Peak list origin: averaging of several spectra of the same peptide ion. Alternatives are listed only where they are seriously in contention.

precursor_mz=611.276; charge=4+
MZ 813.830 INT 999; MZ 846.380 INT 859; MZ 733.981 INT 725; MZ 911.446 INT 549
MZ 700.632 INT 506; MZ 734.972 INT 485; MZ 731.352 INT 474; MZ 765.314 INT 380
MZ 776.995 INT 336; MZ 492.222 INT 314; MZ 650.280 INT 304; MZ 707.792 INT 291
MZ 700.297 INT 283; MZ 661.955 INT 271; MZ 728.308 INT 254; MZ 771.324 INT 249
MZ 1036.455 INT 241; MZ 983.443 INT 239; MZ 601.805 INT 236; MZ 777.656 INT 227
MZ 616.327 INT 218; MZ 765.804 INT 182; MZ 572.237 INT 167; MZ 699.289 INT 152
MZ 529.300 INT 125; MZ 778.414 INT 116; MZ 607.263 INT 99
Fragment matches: {"y5": 529.300, "y6": 616.327, "y7": 731.352, "y8": 846.380, "y9": 983.443, "y9^2": 492.222, "y10^2": 572.237, "y12^2": 650.280, "y13^2": 707.792, "y14^2": 765.314, "y15^2": 813.830, "y19^3": 661.955, "y20^3": 700.297, "y21^3": 733.981, "y22^3": 776.995, "y20^3 13C": 700.632, "y14^2 13C": 765.804}
Rank 1: IETN(+0.98)GATKPDN(+0.98)GVC(+57.02)HDDSSAPVR (very high)
Mods: deamidation on N4, deamidation on N11 and carbamidomethylation on C14 | Chemical formula: C98H156N30O41S | Bonds covered: 14 of 22

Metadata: The sample was taken from Zea mays. Fragmented using CID.